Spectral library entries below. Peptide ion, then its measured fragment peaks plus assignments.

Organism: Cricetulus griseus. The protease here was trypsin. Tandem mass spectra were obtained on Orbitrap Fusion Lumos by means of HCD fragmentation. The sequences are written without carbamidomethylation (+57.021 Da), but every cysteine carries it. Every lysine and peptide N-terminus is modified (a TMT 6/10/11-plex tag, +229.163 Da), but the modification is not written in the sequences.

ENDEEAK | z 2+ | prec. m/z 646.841
173.150 -> I=8
178.261 -> I=48
186.153 -> I=6
230.170 -> I=100 [tag ion]
246.156 -> I=12
248.181 -> I=9
331.218 -> I=18 [a1]
359.213 -> I=30 [b1]
376.241 -> I=6
376.276 -> I=32 [y1]
445.261 -> I=5 [a2]
447.313 -> I=41 [y2]
473.256 -> I=13 [b2]
516.299 -> I=6
546.895 -> I=9
576.356 -> I=22 [y3]
588.283 -> I=84 [b3]
637.834 -> I=12 [precursor-H2O(2+)]
638.327 -> I=17 [precursor-NH3(2+)]
687.387 -> I=9 [y4-H2O]
689.331 -> I=8 [a4]
705.398 -> I=51 [y4]
717.325 -> I=31 [b4]
818.373 -> I=17 [a5]
820.426 -> I=13 [y5]
846.368 -> I=51 [b5]
917.406 -> I=17 [b6]
934.467 -> I=27 [y6]
935.415 -> I=19
1047.629 -> I=10
1063.511 -> I=23
1117.533 -> I=6
1118.524 -> I=13
1119.545 -> I=6
1120.535 -> I=24
1134.547 -> I=16
1135.550 -> I=91
1135.641 -> I=5
1137.557 -> I=85
1138.555 -> I=97
Probability correct: 0.99

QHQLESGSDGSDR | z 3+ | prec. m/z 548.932
158.092 -> I=3 [y1-NH3]
175.119 -> I=32 [y1]
178.258 -> I=13
178.264 -> I=16
197.128 -> I=7
214.155 -> I=4
225.637 -> I=6
230.170 -> I=10 [tag ion]
234.150 -> I=27
248.148 -> I=12 [b2(2+)]
248.181 -> I=25
256.661 -> I=58
273.119 -> I=3 [y2-NH3]
298.180 -> I=21
303.663 -> I=3 [b3-NH3(2+)]
312.177 -> I=100 [b3(2+)]
330.234 -> I=8 [a1]
346.209 -> I=22
354.722 -> I=5
358.230 -> I=43 [b1]
368.719 -> I=9 [b4(2+)]
417.173 -> I=6 [y4-NH3]
424.726 -> I=4 [b5-NH3(2+)]
433.240 -> I=6 [b5(2+)]
434.199 -> I=57 [y4]
465.304 -> I=5
466.262 -> I=4
467.292 -> I=14 [a2]
495.257 -> I=6
495.288 -> I=82 [b2]
623.347 -> I=21 [b3]
636.259 -> I=9 [y6]
693.280 -> I=21 [y7]
698.889 -> I=6
736.432 -> I=3 [b4]
762.303 -> I=6 [y8-H2O]
780.312 -> I=44 [y8]
891.345 -> I=18 [y9-H2O]
909.355 -> I=31 [y9]
1022.439 -> I=13 [y10]
Probability correct: 0.99

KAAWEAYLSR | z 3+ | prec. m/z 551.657
120.081 -> I=22
136.076 -> I=41 [immonium Y]
158.093 -> I=14 [y1-NH3]
175.119 -> I=49 [y1]
230.171 -> I=82 [tag ion]
245.125 -> I=15 [y2-NH3]
248.181 -> I=42
280.221 -> I=26
294.218 -> I=20 [b1(2+)]
315.739 -> I=25
329.737 -> I=22 [b2(2+)]
351.258 -> I=25
365.256 -> I=38 [b3(2+)]
376.277 -> I=40
386.261 -> I=12
444.297 -> I=23
458.294 -> I=17 [b4(2+)]
473.329 -> I=24
508.819 -> I=21
522.817 -> I=83 [b5(2+)]
530.351 -> I=19
544.337 -> I=14
545.653 -> I=13 [precursor-H2O(3+)]
558.335 -> I=100 [b6(2+)]
609.337 -> I=37 [y5]
625.870 -> I=18
639.867 -> I=36 [b7(2+)]
675.334 -> I=14
738.379 -> I=23 [y6]
747.918 -> I=42
748.419 -> I=52
748.920 -> I=56
749.922 -> I=76
775.406 -> I=13
924.459 -> I=23 [y7]
995.496 -> I=17 [y8]
1066.533 -> I=25 [y9]
1336.702 -> I=19
1340.704 -> I=17
1344.716 -> I=26
Probability correct: 0.99

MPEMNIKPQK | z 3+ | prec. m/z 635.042
173.150 -> I=6
178.257 -> I=4
178.264 -> I=5
188.160 -> I=6
227.103 -> I=6 [internal PE]
229.167 -> I=4
230.171 -> I=100 [tag ion]
248.181 -> I=18
333.217 -> I=27 [a1]
361.212 -> I=34 [b1]
376.277 -> I=20 [y1]
472.187 -> I=7 [internal PEMN]
479.827 -> I=7 [y4(2+)]
504.336 -> I=5 [y2]
585.272 -> I=5 [internal PEMNI]
587.307 -> I=9 [b3]
593.391 -> I=5 [y6(2+)]
601.388 -> I=71 [y3]
637.873 -> I=7
651.871 -> I=16 [b7(2+)]
658.911 -> I=8 [y7(2+)]
718.348 -> I=5 [b4]
771.959 -> I=47 [y9(2+)]
801.519 -> I=5
832.391 -> I=16 [b5]
837.479 -> I=7
872.998 -> I=8
873.498 -> I=25
914.535 -> I=5
917.481 -> I=4 [a6]
942.530 -> I=18 [internal PEMNIK]
945.475 -> I=7 [b6]
958.647 -> I=9 [y4]
962.502 -> I=6
1145.606 -> I=6
1147.617 -> I=6
1385.783 -> I=9
1387.794 -> I=8
1588.860 -> I=6
1592.882 -> I=5
Probability correct: 0.99

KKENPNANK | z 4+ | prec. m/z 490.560
175.119 -> I=12
178.261 -> I=100
230.170 -> I=78 [tag ion]
248.181 -> I=54
306.236 -> I=9
321.693 -> I=16
349.250 -> I=26
358.582 -> I=23 [b3(3+)]
370.219 -> I=10
376.277 -> I=42 [y1]
387.264 -> I=29
396.596 -> I=47 [b4(3+)]
428.947 -> I=14 [b5(3+)]
451.954 -> I=11
457.629 -> I=32
458.756 -> I=33
458.803 -> I=10
466.961 -> I=47 [b6(3+)]
473.292 -> I=11 [y2-NH3]
486.054 -> I=9 [precursor-H2O(4+)]
486.304 -> I=26 [precursor-NH3(4+)]
486.554 -> I=24 [precursor-NH3(4+) M+1]
505.319 -> I=18
515.826 -> I=19
537.368 -> I=12 [b3(2+)]
561.357 -> I=39 [y3]
580.393 -> I=13
594.390 -> I=42 [b4(2+)]
595.693 -> I=34
601.368 -> I=33
602.040 -> I=28
621.375 -> I=14
675.400 -> I=18 [y4]
699.938 -> I=16 [b6(2+)]
739.429 -> I=10
772.453 -> I=14 [y5]
814.474 -> I=15
822.986 -> I=13
823.487 -> I=14
824.998 -> I=16
Probability correct: 0.95